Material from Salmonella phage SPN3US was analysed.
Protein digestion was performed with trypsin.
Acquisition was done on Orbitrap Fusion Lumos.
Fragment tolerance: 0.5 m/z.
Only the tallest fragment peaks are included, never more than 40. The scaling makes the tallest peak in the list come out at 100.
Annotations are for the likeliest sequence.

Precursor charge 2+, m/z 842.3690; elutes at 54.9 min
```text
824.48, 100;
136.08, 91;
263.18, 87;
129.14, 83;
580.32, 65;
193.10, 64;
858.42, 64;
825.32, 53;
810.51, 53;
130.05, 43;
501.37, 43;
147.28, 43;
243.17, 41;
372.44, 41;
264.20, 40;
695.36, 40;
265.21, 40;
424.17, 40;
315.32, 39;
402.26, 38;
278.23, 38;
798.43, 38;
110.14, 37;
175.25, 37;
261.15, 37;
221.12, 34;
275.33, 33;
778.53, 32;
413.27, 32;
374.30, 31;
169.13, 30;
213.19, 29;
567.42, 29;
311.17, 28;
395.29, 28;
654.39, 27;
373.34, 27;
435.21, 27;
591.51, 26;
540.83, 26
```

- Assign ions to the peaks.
  m/z 147.28: y1
m/z 261.15: y2
m/z 424.17: y3
m/z 580.32: y5
m/z 695.36: y6
m/z 858.42: y7
m/z 221.12: b2
m/z 278.23: b3
m/z 129.14: y1-H2O
m/z 243.17: y2-H2O
m/z 193.10: a2
m/z 136.08: immonium Y

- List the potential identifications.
  GYGYGNDVYDGVYNK, probability 99%

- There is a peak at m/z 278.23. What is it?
  The peak at m/z 278.23 belongs to b3, i.e. the first 3 residues (GYG), charge 1+.

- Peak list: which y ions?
  y1, y2, y3, y5, y6 and y7.